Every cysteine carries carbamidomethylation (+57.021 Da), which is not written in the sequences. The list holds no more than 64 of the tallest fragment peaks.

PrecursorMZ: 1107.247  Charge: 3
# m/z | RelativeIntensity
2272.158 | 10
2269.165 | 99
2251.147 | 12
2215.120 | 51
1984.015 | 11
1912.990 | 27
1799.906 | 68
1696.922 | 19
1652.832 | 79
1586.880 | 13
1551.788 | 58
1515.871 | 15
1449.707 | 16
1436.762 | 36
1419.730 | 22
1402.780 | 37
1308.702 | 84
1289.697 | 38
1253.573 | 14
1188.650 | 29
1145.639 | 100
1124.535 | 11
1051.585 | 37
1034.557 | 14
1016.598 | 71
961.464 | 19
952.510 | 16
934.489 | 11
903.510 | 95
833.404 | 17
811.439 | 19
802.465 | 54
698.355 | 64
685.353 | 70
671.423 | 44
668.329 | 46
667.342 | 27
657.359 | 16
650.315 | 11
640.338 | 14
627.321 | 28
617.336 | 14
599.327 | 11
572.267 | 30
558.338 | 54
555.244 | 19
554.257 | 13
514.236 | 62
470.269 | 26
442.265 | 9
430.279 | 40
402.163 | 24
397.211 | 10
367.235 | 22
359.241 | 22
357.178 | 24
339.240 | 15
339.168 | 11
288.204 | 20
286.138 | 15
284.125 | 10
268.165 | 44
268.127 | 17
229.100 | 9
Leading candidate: NTADLGLPVAVPSTALFTDQYELTMLQAALR
Match confidence: almost certain
Modifications: none | Molecular formula: C148H239N37O47S | Monoisotopic mass: 3318.7170 Da | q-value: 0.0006 | Organism: Streptomyces rimosus | Neutral mass: 3318.719 Da
Peak labels:
1145.639: y10
2269.165: y20
903.510: y8
1308.702: y11
1652.832: y14
1016.598: y9
685.353: b7
1799.906: y15
1551.788: y13
558.338: y5
802.465: y7
668.329: b7-NH3
268.165: int GLP
671.423: y6
430.279: y4
1051.585: b11
1436.762: y12
572.267: b6
667.342: b7-H2O
1912.990: y16
357.178: int ADLG
402.163: b4
1419.730: y12-NH3
359.241: y3
367.235: int GLPV
288.204: y2
555.244: b6-NH3
657.359: a7
952.510: b10
286.138: int DLG
1034.557: b11-NH3
617.336: int PSTALF
554.257: b6-H2O
2251.147: y20-H2O
1984.015: y17

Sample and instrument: The material is from Streptomyces rimosus subsp. rimosus. Sample details: material: cells. Proteins were proteolysed with trypsin. Recorded on Q Exactive HF. Peaks come from MaxQuant's processed lists, in which most multiply charged fragments are given as 1+.